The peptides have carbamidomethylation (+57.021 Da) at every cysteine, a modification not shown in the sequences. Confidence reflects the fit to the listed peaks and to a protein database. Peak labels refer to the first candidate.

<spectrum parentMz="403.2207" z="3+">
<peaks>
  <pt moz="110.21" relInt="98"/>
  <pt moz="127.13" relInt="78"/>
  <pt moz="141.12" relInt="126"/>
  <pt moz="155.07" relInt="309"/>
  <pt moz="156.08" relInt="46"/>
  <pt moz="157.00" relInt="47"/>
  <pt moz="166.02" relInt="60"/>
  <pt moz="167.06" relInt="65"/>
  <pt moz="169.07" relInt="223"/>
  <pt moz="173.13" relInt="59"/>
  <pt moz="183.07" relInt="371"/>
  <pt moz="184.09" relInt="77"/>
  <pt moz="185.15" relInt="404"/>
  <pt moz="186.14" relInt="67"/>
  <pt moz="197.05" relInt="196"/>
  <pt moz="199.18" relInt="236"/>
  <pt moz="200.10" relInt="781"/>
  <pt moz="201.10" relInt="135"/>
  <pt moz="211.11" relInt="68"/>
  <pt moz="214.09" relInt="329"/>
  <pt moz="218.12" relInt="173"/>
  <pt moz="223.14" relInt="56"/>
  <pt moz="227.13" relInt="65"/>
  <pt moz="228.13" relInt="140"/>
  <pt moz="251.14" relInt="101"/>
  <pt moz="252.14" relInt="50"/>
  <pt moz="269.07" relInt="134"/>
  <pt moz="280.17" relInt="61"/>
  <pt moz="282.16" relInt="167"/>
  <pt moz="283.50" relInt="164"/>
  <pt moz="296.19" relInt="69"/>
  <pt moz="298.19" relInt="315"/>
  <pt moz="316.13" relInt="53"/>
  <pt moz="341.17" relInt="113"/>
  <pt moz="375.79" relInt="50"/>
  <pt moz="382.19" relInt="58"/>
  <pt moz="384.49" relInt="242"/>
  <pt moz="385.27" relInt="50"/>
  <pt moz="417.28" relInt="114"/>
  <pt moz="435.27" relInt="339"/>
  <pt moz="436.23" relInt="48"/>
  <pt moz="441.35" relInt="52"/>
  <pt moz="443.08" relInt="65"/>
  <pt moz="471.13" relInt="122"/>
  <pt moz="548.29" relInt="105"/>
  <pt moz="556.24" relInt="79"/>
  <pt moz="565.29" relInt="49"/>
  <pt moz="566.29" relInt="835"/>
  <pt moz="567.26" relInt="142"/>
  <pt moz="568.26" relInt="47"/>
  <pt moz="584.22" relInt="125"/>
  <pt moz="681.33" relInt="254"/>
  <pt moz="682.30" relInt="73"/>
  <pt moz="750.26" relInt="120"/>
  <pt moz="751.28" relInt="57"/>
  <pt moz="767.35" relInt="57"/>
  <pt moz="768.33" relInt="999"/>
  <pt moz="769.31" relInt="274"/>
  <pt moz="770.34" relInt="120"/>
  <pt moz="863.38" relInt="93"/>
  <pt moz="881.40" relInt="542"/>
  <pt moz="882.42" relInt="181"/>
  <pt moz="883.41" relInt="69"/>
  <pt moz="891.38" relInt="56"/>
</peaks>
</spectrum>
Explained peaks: 768.33 is y6+; 566.29 is y4+; 881.40 is y7+; 185.15 is y1+; 435.27 is y3+; 214.09 is b2+; 298.19 is y2+; 769.31 is y6+ iso1; 681.33 is y5+; 384.49 is y6++; 197.05 is b2-NH3+; 882.42 is y7+ iso1; 218.12 is y3++; 567.26 is y4+ iso1; 228.13 is y5+++; 417.28 is y3-H2O+; 341.17 is y5++; 548.29 is y4-H2O+; 863.38 is y7-H2O+; 682.30 is y5+ iso1; 167.06 is y1-H2O+; 280.17 is y2-H2O+; 441.35 is y7++; 436.23 is y3+ iso1
Proposed peptide: VNILSDMHLR[Label:13C(6)15N(4)] (confidence 0.99)
PTMs: a heavy SILAC label on R10
Matched intensity: 56%
Source protein: RNA-binding protein FXR1 (FXR1, P51114)
Organism: Homo sapiens
Precursor neutral mass: 1206.640 Da
Order taken from the database: V1-N2

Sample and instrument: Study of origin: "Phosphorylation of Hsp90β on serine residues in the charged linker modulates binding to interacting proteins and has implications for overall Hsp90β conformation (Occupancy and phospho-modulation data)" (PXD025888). Organism: Homo sapiens. Source instrument: Orbitrap Fusion. Fragment masses are of low resolution, good to about 0.5 m/z.